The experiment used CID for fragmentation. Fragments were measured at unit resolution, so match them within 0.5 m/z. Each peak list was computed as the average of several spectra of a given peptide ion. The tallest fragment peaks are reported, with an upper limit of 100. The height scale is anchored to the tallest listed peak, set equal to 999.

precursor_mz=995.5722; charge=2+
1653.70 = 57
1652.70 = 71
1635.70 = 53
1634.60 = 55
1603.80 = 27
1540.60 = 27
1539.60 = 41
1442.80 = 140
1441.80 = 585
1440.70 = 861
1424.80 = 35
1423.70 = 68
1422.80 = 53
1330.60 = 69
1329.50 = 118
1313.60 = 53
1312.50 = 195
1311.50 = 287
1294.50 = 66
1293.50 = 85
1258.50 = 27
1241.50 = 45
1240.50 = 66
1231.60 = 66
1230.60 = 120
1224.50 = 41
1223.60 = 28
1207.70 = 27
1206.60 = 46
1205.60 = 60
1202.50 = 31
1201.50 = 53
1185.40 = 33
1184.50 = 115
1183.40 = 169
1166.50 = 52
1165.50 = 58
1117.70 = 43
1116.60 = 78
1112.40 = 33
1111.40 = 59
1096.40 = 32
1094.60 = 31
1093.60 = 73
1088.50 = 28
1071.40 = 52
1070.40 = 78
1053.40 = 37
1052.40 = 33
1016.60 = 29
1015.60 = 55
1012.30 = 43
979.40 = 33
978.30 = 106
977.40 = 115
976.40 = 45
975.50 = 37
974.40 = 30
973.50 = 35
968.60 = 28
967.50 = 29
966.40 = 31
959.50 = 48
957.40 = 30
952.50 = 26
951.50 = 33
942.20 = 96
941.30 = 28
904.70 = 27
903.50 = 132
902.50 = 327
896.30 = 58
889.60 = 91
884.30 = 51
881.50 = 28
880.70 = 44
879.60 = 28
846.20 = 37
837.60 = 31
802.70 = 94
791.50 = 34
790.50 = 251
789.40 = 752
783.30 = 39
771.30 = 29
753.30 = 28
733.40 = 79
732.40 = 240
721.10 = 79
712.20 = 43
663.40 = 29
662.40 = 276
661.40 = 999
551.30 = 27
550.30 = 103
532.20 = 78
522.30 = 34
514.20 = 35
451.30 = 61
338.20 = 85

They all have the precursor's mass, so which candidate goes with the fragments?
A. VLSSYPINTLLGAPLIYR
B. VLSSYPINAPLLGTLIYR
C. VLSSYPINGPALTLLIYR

VLSSYPINTLLGAPLIYR, choice A. Count of matched b and y ions: 23 for A, 13 for B and 14 for C.

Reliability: secure
Peak annotations:
- y2, 338.20
- y3, 451.30
- a5, 522.30
- b5-H2O, 532.20
- b5, 550.30
- b5 iso1, 551.30
- y5, 661.40
- y5 iso1, 662.40
- y6, 732.40
- y6 iso1, 733.40
- y7, 789.40
- y7 iso1, 790.50
- y14++, 802.70
- y16++, 889.60
- y8, 902.50
- y8 iso1, 903.50
- b9-H2O, 957.40
- b9, 975.50
- y9, 1015.60
- y9 iso1, 1016.60
- b10, 1088.50
- y10, 1116.60
- y10 iso1, 1117.70
- b11, 1201.50
- b11 iso1, 1202.50
- y11, 1230.60
- y11 iso1, 1231.60
- b13-H2O, 1311.50
- b13-H2O iso1, 1312.50
- b13, 1329.50
- b13 iso1, 1330.60
- y13-H2O, 1422.80
- y13-NH3, 1423.70
- y13-NH3 iso1, 1424.80
- y13, 1440.70
- y13 iso1, 1441.80
- y14, 1603.80